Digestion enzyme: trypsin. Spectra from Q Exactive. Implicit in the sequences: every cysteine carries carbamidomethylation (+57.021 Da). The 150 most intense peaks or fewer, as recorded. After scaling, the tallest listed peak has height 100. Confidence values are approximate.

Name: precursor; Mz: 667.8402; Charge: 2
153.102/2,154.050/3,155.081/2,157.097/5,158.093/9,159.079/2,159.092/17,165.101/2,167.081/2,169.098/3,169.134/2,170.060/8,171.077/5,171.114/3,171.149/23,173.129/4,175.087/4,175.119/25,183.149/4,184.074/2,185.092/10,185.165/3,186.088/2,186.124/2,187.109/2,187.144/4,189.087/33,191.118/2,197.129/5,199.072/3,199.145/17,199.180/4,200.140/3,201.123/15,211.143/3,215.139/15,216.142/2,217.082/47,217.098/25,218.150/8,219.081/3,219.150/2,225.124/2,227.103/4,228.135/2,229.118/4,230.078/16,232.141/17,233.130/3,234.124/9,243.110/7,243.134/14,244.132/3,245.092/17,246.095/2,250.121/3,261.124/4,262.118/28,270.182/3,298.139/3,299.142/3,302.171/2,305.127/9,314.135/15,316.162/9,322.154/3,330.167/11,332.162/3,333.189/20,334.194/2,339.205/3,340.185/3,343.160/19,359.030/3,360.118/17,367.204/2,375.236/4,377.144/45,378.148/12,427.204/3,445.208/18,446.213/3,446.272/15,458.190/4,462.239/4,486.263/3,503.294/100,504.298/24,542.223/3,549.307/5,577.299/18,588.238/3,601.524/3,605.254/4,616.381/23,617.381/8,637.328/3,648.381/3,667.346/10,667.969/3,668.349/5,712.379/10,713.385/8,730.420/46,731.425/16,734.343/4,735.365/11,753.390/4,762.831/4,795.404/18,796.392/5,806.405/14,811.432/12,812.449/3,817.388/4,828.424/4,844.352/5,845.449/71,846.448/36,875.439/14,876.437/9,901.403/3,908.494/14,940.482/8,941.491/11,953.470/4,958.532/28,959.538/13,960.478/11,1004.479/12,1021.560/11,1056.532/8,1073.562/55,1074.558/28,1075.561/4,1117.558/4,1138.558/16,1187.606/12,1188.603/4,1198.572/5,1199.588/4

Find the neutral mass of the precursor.
A neutral mass of 1333.666 Da follows from (m/z − 1.00728) × 2.

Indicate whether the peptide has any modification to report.
No modifications to list.

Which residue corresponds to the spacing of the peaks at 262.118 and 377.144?
The residue mass of aspartate (D) is 115.027, which matches the gap of 115.026.

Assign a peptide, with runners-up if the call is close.
FNDLDNIGITGR - very high

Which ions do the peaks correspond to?
y1 = 175.119, y2 = 232.141, y3 = 333.189, y4 = 446.272, y5 = 503.294, y6 = 616.381, y7 = 730.420, y8 = 845.449, y9 = 958.532, y10 = 1073.562, y11 = 1187.606, b2 = 262.118, b3 = 377.144, b5 = 605.254, y1-NH3 = 158.093, y3-NH3 = 316.162, y5-NH3 = 486.263, y8-NH3 = 828.424, y10-NH3 = 1056.532, b2-NH3 = 245.092, b3-NH3 = 360.118, b5-NH3 = 588.238, a2 = 234.124, IG internal = 171.114, IT-CO internal = 187.144, IT-H2O internal = 197.129, NI-CO internal = 200.140, DL-CO internal = 201.123, IT internal = 215.139, NI internal = 228.135, DL internal = 229.118, ND internal = 230.078, NDL internal = 343.160, NDLD internal = 458.190, IT internal M+1 = 216.142, b2-NH3 M+1 = 246.095, y3 M+1 = 334.194, b3 M+1 = 378.148, y5 M+1 = 504.298, y6 M+1 = 617.381, y7 M+1 = 731.425, y8 M+1 = 846.448, y9 M+1 = 959.538, y10 M+1 = 1074.558, y10 M+2 = 1075.561, y11 M+1 = 1188.603

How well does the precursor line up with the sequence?
Against the calculated m/z of 667.8386, the error is +2.4 ppm.

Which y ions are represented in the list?
y1, y2, y3, y4, y5, y6, y7, y8, y9, y10 and y11.

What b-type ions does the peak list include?
b2, b3 and b5.

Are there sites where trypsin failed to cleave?
None were missed.